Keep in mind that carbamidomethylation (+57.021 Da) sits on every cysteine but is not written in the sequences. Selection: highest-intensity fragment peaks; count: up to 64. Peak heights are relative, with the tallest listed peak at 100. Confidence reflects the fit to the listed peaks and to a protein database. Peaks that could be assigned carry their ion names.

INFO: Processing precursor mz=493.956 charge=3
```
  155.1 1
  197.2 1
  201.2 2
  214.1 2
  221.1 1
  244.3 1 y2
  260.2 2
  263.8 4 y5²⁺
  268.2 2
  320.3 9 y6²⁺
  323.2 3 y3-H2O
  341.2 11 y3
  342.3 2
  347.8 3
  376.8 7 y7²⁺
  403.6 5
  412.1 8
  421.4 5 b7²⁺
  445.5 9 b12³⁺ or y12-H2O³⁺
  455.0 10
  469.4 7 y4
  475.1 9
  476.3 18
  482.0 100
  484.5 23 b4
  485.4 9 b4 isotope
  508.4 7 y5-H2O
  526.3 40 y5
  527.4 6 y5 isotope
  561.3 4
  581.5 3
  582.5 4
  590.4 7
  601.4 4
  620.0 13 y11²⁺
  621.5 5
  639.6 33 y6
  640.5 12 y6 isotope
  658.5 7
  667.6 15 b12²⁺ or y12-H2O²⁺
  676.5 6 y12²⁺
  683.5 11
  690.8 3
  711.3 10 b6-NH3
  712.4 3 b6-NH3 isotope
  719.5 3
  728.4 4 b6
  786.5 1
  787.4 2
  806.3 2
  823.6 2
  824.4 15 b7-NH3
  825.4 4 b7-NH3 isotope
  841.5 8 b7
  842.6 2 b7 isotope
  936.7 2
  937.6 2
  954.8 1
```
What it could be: {"QINKDELIGKPPK": 0.99}
PTMs: none
Molecular formula: C66H114N18O20
Protein: HPr kinase/phosphorylase (hprK, A6QF68)
Protein positions: 181-193
Species: Staphylococcus aureus

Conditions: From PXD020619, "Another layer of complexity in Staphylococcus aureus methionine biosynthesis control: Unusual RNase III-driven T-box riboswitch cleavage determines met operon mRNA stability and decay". Species of origin: Staphylococcus aureus subsp. aureus str. Newman. Recorded for this sample: strain: Newman; material: cells; medium: chemically defined medium without methionine; treatment: methionine addition after methionine deprivation; dose: 10 mM methionine. Proteins were cut into peptides with trypsin. Fragment masses are of low resolution, good to about 0.5 m/z.